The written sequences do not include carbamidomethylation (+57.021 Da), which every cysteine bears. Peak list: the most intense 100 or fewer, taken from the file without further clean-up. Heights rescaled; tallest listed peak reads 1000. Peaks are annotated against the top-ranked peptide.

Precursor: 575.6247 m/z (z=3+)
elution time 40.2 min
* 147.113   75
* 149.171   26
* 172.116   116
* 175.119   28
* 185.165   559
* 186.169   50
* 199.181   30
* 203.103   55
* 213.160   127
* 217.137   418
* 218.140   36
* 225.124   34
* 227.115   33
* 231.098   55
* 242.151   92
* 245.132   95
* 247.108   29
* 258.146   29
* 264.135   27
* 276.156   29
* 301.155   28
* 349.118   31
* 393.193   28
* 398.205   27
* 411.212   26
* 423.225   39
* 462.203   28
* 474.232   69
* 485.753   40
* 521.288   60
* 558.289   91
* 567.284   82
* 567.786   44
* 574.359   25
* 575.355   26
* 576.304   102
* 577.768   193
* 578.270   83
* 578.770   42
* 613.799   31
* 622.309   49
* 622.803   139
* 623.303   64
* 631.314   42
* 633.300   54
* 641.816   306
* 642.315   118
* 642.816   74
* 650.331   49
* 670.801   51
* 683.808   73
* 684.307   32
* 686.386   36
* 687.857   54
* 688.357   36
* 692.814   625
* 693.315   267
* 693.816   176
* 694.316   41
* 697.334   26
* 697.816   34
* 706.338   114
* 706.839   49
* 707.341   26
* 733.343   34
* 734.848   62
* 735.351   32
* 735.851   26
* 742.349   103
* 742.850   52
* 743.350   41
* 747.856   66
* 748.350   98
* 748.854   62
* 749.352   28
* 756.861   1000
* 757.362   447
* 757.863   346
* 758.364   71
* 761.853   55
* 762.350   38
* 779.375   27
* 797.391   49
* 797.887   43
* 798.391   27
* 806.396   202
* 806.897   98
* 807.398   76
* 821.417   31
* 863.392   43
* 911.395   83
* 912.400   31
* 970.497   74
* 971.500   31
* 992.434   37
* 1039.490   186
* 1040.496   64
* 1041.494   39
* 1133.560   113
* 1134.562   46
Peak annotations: 147.11 = y1, 521.29 = y4, 650.33 = y5, 779.38 = y6, 1039.49 = y8, 641.82 = y10++, 706.34 = y11++, 756.86 = y12++, 806.40 = y13++, 213.16 = b2, 686.39 = b6, 633.30 = y5-NH3, 697.33 = y11-H2O++, 747.86 = y12-H2O++, 748.35 = y12-NH3++, 797.39 = y13-H2O++, 185.17 = a2, 203.10 = internal TE-CO, 231.10 = internal TE, 474.23 = internal TESR, 186.17 = a2 isotope, 642.32 = y10++ isotope, 642.82 = y10++ 2nd isotope, 706.84 = y11++ isotope, 707.34 = y11++ 2nd isotope, 748.85 = y12-NH3++ isotope, 749.35 = y12-NH3++ 2nd isotope, 757.36 = y12++ isotope, 757.86 = y12++ 2nd isotope, 758.36 = y12++ 3rd isotope, 797.89 = y13-H2O++ isotope, 798.39 = y13-H2O++ 2nd isotope, 806.90 = y13++ isotope, 807.40 = y13++ 2nd isotope, 1040.50 = y8 isotope, 1041.49 = y8 2nd isotope
Assignment: LVTESRPYEESMRK (99%)
PTMs: none | Matched intensity: 51% | Bonds covered: 9 of 13 | From protein: ATP synthase gamma chain (atpG, Q8RGE1) | Taxon: Fusobacterium nucleatum | Neutral mass: 1723.852 Da

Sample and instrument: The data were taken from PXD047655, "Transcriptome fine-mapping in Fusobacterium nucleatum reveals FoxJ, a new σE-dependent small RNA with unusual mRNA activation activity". Sample: Fusobacterium nucleatum subsp. nucleatum ATCC 23726. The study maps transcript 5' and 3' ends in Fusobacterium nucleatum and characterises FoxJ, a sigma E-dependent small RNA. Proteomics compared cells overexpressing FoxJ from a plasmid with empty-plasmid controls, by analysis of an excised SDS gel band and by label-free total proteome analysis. The sample: strain: ATCC 23726; material: cells; genome: NZ_CP028109.1. Protein digestion was performed with trypsin. The measurements used Orbitrap Fusion as the mass spectrometer and HCD for fragmentation.